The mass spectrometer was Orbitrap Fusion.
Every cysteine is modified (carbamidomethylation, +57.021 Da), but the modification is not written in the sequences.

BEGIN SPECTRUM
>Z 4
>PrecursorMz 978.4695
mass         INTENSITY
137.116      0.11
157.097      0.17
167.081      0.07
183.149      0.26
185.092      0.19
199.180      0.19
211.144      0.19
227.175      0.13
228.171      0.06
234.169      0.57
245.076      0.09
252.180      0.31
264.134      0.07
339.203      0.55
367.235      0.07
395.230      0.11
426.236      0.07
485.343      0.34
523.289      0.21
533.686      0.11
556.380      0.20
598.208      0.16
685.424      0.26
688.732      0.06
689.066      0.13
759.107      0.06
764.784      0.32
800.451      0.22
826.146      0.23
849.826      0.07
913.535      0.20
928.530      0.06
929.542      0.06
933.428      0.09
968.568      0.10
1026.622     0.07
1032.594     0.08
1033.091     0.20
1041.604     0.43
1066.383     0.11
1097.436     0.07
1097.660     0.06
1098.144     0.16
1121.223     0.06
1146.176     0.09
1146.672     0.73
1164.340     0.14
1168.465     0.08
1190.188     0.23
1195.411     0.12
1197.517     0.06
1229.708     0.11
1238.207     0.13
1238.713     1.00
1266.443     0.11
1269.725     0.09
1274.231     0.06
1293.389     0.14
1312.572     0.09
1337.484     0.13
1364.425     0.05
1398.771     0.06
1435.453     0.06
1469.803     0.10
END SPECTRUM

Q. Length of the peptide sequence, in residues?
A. 35 residues long.

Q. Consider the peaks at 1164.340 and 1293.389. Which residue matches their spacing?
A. Gap 129.049: glutamate (E), residue mass 129.043.

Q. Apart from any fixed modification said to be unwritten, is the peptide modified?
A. Yes, this peptide carries phosphorylation on S5, phosphorylation on S7, a heavy SILAC label on R21, a heavy SILAC label on K33 and a heavy SILAC label on K35.

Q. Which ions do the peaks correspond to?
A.
252.18	y2 +PK(+8)
485.34	y4 +PK(+8)
556.38	y5 +A
685.42	y6 +E
800.45	y7 +D
913.54	y8 +L
1026.62	y9 +I
1097.66	y10 +A
1041.60	y19++
1098.14	y20++ +L
1146.67	y21++ +P
764.78	y21+++
1190.19	y22++ +S
1238.71	y23++ +P
826.15	y23+++
1274.23	y24++ +A
849.83	y24+++
227.18	b2 +LL
1164.34	b9
1293.39	b10 +E
1364.43	b11 +A
1435.45	b12 +A
137.12	y1-H2O
234.17	y2-H2O
968.57	y18-H2O++
1032.59	y19-H2O++
1033.09	y19-NH3++
1229.71	y23-H2O++
1195.41	b10-H3PO4
1266.44	b11-H3PO4
1337.48	b12-H3PO4
199.18	a2
157.10	int PS-CO
167.08	int PS-H2O
183.15	int PL-CO
185.09	int PS
211.14	int PL
245.08	int ED
339.20	int PLQ
395.23	int PSPL
426.24	int SPLQ
523.29	int PSPLQ

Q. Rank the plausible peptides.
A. LLEDS(ph)DS(ph)EDEAAPSPLQPALR(+10)PNPTAILDEAPK(+8)PK(+8)
Posterior probability: 98%

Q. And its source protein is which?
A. Splicing factor YJU2 (YJU2, Q9BW85), residues 207 to 241.

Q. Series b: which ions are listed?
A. b2, b9, b10, b11 and b12.